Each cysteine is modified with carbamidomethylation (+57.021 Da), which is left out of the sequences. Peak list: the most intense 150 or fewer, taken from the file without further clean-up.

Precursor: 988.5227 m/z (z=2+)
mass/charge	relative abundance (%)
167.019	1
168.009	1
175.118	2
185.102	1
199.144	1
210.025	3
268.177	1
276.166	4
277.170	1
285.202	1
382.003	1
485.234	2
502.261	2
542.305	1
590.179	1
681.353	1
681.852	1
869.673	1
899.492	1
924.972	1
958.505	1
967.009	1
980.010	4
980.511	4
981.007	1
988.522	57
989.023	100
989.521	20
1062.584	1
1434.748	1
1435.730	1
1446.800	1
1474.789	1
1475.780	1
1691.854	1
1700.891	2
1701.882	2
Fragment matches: y1 +R (175.118); y2 +T (276.166); y4 +PE (502.261); y8 (899.492); y12 (1434.748); y14 +QE (1691.854); b2 +KR (285.202); b4 +QE (542.305); b11++ (681.353); b12 +I (1474.789); b14 +PE (1700.891); y4-NH3 (485.234); b2-NH3 (268.177); p-NH3++ (980.010); p++ (988.522); y2 M+1 (277.170); b11++ M+1 (681.852); p-NH3++ M+1 (980.511); p-NH3++ M+2 (981.007); p++ M+1 (989.023); p++ M+2 (989.521); b12 M+1 (1475.780); b14 M+1 (1701.882)
Top candidate: KRQEQMLYGINIPETR (confidence 0.90)
Mods: none
Formula: C85H142N26O26S
Error: -0.0 ppm
Share of listed intensity explained: 95%
Neutral mass: 1975.031 Da
Order not fixed by the main ion series: K1-R2, Q3-E4, Q5-Y8, G9-N11, P13-E14

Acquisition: Organisms in this study: Leishmania tarentolae and Trypanosoma cruzi cruzi. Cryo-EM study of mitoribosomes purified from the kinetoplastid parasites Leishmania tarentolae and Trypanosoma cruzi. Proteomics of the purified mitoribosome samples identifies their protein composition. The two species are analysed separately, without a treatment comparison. Proteins precipitated in cold ammonium acetate/methanol, digested with trypsin, analysed by nanoLC-MS/MS on a Q Exactive Plus with EASY-nanoLC 1000, label-free. The peptides result from digestion with trypsin.